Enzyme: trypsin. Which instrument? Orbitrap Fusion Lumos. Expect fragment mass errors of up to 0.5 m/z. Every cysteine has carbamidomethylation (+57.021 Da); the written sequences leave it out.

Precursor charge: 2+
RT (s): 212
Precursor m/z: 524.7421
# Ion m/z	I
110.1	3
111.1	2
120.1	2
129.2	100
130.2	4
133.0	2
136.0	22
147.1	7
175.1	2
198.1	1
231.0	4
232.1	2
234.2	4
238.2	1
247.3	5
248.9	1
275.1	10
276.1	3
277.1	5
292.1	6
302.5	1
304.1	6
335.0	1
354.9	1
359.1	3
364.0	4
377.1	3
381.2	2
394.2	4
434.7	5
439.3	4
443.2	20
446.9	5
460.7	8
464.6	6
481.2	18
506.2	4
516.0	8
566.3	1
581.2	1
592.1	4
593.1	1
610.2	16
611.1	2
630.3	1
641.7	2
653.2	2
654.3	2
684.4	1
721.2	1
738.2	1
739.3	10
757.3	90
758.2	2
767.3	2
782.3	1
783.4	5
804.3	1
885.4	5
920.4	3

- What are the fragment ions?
  129.2 = y1-H2O; 757.3 = y6; 443.2 = y7^2; 481.2 = y4; 610.2 = y5; 275.1 = b2-NH3; 739.3 = y6-H2O; 516.0 = p-H2O^2; 147.1 = y1; 292.1 = b2; 234.2 = y2; 592.1 = y5-H2O; 439.3 = b3; 394.2 = y3; 377.1 = y3-NH3; 758.2 = y6 isotope; 611.1 = y5 isotope

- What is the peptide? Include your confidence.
  YKFESCSK
Match confidence: near certain, 99%

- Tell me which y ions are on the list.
  y1, y2, y3, y4, y5, y6 and y7.

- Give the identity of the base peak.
  The ion at m/z 129.2 is y1-H2O, corresponding to the last residue (K), charge 1+ after loss of water.

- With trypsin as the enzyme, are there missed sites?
  The number of missed sites is 1: after K2.